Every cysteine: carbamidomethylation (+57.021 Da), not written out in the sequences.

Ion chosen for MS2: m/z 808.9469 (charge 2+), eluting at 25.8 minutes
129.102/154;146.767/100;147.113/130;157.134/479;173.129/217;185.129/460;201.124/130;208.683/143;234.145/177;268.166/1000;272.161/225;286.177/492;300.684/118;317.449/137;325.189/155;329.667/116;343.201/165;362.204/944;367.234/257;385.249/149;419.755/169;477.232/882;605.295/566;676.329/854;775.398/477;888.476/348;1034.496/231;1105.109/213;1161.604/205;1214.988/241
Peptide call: AITVAATTIVAGAN[Deamidated]GASK
Posterior probability: 99%
Other possibilities: none in contention
Molecular formula: C69H121N19O25; Calculated monoisotopic mass: 1615.8781 Da; Mass error: +0.7 ppm; Share of listed intensity explained: 84%; Backbone bonds with an ion: 12 of 17; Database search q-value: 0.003; Species: Acanthamoeba castellanii; Observed mass: 1615.879 Da; Residues whose order the peaks leave open: A1-I2, A6-T8, G12-A13, G15-A16
Peak identities:
ion	m/z
y(1)-H2O	129.102
y(1)	147.113
a(2)	157.134
internal-TV-CO	173.129
b(2)	185.129
internal-TV	201.124
y(2)	234.145
b(3)-H2O	268.166
internal-TVA	272.161
b(3)	286.177
internal-TVAA	343.201
y(4)	362.204
b(4)-H2O	367.234
b(4)	385.249
y(5)	477.232
y(7)	605.295
y(8)	676.329
y(9)	775.398
y(10)	888.476
y(13)	1161.604

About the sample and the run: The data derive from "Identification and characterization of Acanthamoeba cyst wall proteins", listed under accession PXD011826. Species of origin: Acanthamoeba castellanii str. Neff. Sample conditions: strain: Neff; material: purified mature cyst walls. Peptides were produced with trypsin as the protease.